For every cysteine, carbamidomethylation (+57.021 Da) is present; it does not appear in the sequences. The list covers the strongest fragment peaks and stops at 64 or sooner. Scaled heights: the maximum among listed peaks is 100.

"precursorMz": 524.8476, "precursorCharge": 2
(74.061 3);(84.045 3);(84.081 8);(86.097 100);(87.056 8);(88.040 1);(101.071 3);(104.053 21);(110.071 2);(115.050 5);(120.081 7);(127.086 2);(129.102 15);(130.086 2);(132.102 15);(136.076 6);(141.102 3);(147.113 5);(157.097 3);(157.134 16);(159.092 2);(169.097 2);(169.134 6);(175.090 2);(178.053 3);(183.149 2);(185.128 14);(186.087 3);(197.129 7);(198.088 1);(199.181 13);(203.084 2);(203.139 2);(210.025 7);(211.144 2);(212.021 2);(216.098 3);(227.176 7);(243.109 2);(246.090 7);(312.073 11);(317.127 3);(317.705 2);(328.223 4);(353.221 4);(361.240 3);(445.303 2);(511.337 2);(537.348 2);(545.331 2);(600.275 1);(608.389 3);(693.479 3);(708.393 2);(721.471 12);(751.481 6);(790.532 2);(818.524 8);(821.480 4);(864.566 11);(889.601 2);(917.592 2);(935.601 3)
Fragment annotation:
- 132.102: y1+
- 328.223: y3+
- 751.481: y7+
- 864.566: y8+
- 935.601: y9+
- 185.128: b2+
- 511.337: b5+
- 608.389: b6+
- 721.471: b7+
- 361.240: b7++
- 818.524: b8+
- 917.592: b9+
- 157.134: a2+
- 693.479: a7+
- 790.532: a8+
- 889.601: a9+
- 169.134: internal PV-CO
- 183.149: internal PL-CO
- 197.129: internal PV
- 211.144: internal PL
- 86.097: Imm-L/I
Interpretation: LALGRPLPVL (confident, 99%)
Calculated monoisotopic mass: 1047.6805 Da
Precursor error: +0.2 ppm
Matched intensity: 55%
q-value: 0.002
Source protein: Multifunctional protein CAD (NEMVEDRAFT_v1g189113, A7SF31)
Species: Nematostella vectensis
Precursor neutral mass: 1047.681 Da
Order taken from the database: G4-R5

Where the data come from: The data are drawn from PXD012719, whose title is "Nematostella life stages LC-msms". Taxon: Nematostella vectensis. The study compares proteomes, especially toxin abundances, across life stages of the sea anemone Nematostella vectensis. Unfertilized eggs (4 replicates) were re-run separately from other stages to avoid carry-over of abundant adult toxins, and one adult female sample was re-run for comparability with the earlier dataset. Proteins were digested with trypsin. The measurements were made on Q Exactive. Fragments with a clear isotope pattern were recalculated as singly charged ions.